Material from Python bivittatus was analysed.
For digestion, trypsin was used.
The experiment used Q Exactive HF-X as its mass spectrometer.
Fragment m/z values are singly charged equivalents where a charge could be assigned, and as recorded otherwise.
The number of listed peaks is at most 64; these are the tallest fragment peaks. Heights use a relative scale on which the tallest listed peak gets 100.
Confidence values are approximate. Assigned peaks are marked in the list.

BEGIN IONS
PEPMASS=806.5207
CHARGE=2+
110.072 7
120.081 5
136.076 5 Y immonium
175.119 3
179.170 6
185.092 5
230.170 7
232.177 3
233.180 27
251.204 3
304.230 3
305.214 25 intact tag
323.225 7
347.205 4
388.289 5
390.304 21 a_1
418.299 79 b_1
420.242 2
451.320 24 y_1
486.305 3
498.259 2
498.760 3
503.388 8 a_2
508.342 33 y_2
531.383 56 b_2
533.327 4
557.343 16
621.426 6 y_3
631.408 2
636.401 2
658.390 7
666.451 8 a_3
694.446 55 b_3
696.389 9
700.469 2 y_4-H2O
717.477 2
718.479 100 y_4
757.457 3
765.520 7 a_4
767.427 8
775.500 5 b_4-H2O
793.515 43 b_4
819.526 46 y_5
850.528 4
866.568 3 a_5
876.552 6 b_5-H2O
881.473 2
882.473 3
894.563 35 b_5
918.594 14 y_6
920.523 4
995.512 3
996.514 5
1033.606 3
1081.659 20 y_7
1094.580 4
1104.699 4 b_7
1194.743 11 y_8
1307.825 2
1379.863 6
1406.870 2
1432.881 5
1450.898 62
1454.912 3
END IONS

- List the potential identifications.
  (tmtpro)-LIYVTPLGK(tmtpro)
How sure: 0.99
Other candidates: nothing close